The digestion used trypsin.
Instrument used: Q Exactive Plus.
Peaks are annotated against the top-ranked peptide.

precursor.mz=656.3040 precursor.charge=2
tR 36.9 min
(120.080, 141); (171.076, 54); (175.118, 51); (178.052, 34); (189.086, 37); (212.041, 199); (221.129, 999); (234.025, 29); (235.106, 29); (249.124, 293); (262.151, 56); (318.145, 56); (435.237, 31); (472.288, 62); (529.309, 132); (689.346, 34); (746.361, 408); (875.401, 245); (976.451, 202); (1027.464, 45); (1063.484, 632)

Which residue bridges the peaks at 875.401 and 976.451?
The gap amounts to 101.050; the matching residue is threonine (T) at residue mass 101.048.

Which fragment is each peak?
175.118 [y1], 262.151 [y2], 472.288 [y4], 529.309 [y5], 689.346 [y6], 746.361 [y7], 875.401 [y8], 976.451 [y9], 1063.484 [y10], 249.124 [b2], 318.145 [b3-H2O], 221.129 [a2], 171.076 [internal-ST-H2O], 189.086 [internal-ST], 235.106 [internal-FS], 120.080 [immonium F]

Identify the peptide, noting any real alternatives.
TFSTEGC[+57.0215]GPLSR - near certain, 99%

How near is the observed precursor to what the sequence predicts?
Calculated m/z: 656.3035; error: +0.7 ppm.

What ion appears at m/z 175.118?
It is y1 at m/z 175.118: the last residue (R), charge 1+.

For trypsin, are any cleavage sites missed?
Missed sites: 0.

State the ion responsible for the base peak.
The identity of the m/z 221.129 peak is a2: the first 2 residues (TF), charge 1+, minus CO.